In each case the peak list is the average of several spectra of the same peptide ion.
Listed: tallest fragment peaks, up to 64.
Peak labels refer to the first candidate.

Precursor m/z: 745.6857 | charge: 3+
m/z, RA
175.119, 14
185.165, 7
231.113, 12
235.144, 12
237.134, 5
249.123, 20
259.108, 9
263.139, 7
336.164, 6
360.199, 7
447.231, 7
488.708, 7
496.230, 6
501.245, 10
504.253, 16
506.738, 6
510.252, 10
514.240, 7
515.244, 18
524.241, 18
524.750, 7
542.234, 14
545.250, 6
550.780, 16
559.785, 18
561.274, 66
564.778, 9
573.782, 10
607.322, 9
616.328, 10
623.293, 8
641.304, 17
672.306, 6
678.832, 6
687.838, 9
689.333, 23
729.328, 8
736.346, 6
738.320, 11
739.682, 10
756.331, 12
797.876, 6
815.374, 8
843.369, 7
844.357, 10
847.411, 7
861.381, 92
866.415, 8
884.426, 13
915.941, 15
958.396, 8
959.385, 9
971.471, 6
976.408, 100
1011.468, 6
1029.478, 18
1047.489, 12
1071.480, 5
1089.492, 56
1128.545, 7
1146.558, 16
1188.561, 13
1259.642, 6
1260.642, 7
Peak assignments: {"175.119": "y1 +R", "360.199": "y3 +GQ", "447.231": "y4 +S", "504.253": "y5 +G", "561.274": "y6 +G", "689.333": "y7 +Q", "861.381": "y9 +N(deam)G", "976.408": "y10 +D", "488.708": "y10++", "1089.492": "y11 +L", "545.250": "y11++", "1188.561": "y12 +V", "797.876": "y15++ +DKY", "847.411": "y16++ +V", "915.941": "y17++ +H", "542.234": "b4", "641.304": "b5 +V", "756.331": "b6 +D", "884.426": "b7 +K", "1047.489": "b8 +Y", "1146.558": "b9 +V", "573.782": "b9++", "1259.642": "b10 +L", "687.838": "b11++ +D", "672.306": "y7-NH3", "336.164": "y7-H2O++", "729.328": "y8-NH3", "843.369": "y9-H2O", "844.357": "y9-NH3", "958.396": "y10-H2O", "959.385": "y10-NH3", "1071.480": "y11-H2O", "259.108": "b2-H2O", "623.293": "b5-H2O", "738.320": "b6-H2O", "1029.478": "b8-H2O", "515.244": "b8-H2O++", "1128.545": "b9-H2O", "564.778": "b9-H2O++", "678.832": "b11-H2O++", "736.346": "b12-H2O++", "249.123": "a2", "514.240": "a4", "739.682": "p-H2O+++", "235.144": "int. YV-CO", "237.134": "int. HV", "263.139": "int. YV", "1260.642": "b10 M+1"}
ID: EFQHVDKYVLDN(deam)GQGGSGQR [confident]
PTMs: deamidation on N12; Formula: C95H143N29O34; Calculated monoisotopic mass: 2234.0352 Da; Backbone bonds with an ion: 15 of 19; From protein: Tryptophan biosynthesis protein TrpCF (trpC, P00909); Taxon: Escherichia coli; Order taken from the database: E1-Q3, N12-G13, G18-Q19

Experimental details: In terms of species, the sample is from Escherichia coli. Frag. method: HCD.